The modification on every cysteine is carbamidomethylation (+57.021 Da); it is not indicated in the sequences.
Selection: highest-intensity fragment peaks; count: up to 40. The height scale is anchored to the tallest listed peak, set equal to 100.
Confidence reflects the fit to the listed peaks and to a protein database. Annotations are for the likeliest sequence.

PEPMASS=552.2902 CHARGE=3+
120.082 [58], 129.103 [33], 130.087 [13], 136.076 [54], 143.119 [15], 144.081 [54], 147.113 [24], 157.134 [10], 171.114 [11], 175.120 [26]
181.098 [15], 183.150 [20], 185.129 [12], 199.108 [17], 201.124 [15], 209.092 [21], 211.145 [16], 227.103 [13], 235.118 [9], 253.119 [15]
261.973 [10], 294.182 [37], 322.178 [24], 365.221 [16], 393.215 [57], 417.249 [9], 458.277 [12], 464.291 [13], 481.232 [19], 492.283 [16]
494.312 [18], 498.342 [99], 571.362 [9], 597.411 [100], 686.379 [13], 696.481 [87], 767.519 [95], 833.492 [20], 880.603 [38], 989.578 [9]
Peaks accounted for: {"y1": 175.12, "y4": 458.28, "y5": 571.36, "y6": 686.38}
Proposed sequence: CPDVEVAVVDISVPR
Confidence in the match: 90%
Modifications: only the fixed ones
Monoisotopic mass: 1653.8396 Da
Backbone bonds with an ion: 4 of 14

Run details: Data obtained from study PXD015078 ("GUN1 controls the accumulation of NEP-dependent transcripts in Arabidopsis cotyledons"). The origin of the sample is Arabidopsis thaliana. Conditions of this sample: strain: Col-0; genotype: wild type; material: seedlings (cotyledons); treatment: none (no lincomycin); time: 6 days after sowing; extract: soluble protein fraction. Enzymatic digestion was performed using trypsin. Measurements were performed with Q Exactive as the instrument.